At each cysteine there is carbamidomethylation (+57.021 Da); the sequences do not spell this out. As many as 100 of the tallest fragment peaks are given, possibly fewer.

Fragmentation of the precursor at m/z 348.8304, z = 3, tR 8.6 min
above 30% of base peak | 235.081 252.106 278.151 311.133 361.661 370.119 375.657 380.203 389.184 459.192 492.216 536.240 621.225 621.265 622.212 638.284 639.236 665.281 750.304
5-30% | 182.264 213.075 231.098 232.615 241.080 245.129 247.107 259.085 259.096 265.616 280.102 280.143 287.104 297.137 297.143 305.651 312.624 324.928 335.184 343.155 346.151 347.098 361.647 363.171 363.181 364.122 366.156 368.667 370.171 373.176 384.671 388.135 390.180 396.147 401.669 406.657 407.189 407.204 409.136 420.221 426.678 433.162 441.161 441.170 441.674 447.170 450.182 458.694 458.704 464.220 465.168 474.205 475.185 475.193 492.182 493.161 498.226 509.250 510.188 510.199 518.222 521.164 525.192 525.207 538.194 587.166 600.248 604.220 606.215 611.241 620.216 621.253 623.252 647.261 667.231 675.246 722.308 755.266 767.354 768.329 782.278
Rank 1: KNHEEEMK
Probability: 99%
Alternative assignments: none close
Elemental formula: C42H69N13O16S
Calculated mass: 1043.4706 Da
Cleavages seen: 6 of 7
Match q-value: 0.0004
Taxon: Homo sapiens
Neutral mass: 1043.469 Da
Stretches of unproven order: M7-K8
What each peak is:
665.281	y5
621.265	b5-17
536.240	y4
278.151	y2
375.657	b6-17(2+)
492.216	b4-17
750.304	b6-17
638.284	b5
389.184	y3-18
380.203	b3
311.133	b5-17(2+)
458.694	y7(2+)
450.182	y7-17(2+)
407.189	y3
525.192	HEEE internal
647.261	y5-18
343.155	prec-17(3+)
441.170	b7-17(2+)
518.222	y4-18
363.181	b3-17
401.669	y6(2+)
388.135	EEE internal
509.250	b4
396.147	HEE internal

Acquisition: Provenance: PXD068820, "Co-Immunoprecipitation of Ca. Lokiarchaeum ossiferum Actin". The sample was prepared from Candidatus Lokiarchaeum ossiferum. Conditions of this sample: material: formaldehyde-crosslinked cell lysate; treatment: IgG beads (control); extract: immunoprecipitation, on-bead digest. Proteins were proteolysed with trypsin. Instrument | timsTOF HT.